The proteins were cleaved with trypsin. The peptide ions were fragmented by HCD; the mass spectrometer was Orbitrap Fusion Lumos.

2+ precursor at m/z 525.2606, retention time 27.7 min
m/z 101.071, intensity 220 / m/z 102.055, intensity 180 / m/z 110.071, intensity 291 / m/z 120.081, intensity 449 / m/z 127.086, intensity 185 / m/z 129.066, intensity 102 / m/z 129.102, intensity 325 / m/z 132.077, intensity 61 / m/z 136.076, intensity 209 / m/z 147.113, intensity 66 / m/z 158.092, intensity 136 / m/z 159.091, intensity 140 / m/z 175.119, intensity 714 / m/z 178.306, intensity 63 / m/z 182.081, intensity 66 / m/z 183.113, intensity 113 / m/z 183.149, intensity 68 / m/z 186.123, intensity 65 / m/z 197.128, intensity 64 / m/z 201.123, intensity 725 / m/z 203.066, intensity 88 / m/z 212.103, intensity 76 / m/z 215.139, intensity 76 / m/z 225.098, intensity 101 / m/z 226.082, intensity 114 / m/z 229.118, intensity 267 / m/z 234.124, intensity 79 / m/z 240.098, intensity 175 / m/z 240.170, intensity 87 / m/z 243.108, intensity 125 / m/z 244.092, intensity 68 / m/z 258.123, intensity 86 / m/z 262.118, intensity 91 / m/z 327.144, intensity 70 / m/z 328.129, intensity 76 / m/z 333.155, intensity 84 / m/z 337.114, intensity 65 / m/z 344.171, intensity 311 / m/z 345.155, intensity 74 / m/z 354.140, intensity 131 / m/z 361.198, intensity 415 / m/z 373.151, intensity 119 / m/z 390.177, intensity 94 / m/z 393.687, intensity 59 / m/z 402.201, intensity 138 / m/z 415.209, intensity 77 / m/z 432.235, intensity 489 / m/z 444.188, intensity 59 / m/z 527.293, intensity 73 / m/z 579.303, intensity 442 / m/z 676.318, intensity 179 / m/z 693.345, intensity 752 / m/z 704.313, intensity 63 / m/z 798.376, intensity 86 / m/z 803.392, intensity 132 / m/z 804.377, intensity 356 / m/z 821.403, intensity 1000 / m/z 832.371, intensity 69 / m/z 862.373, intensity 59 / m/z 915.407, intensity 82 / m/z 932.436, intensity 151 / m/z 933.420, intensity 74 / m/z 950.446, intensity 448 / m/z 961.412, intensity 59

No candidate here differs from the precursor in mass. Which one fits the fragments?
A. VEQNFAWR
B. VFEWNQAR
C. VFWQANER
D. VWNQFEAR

Final answer: A, VEQNFAWR.

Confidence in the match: near certain, 99%
Marked peaks: 175.119 is y1+, 361.198 is y2+, 432.235 is y3+, 579.303 is y4+, 693.345 is y5+, 821.403 is y6+, 950.446 is y7+, 229.118 is b2+, 158.092 is y1-NH3+, 344.171 is y2-NH3+, 415.209 is y3-NH3+, 676.318 is y5-NH3+, 804.377 is y6-NH3+, 932.436 is y7-H2O+, 933.420 is y7-NH3+, 201.123 is a2+, 234.124 is internal NF-CO, 243.108 is internal QN, 258.123 is internal AW, 262.118 is internal NF, 333.155 is internal NFA, 390.177 is internal QNF, 101.071 is imm Q, 102.055 is imm E, 120.081 is imm F, 159.091 is imm W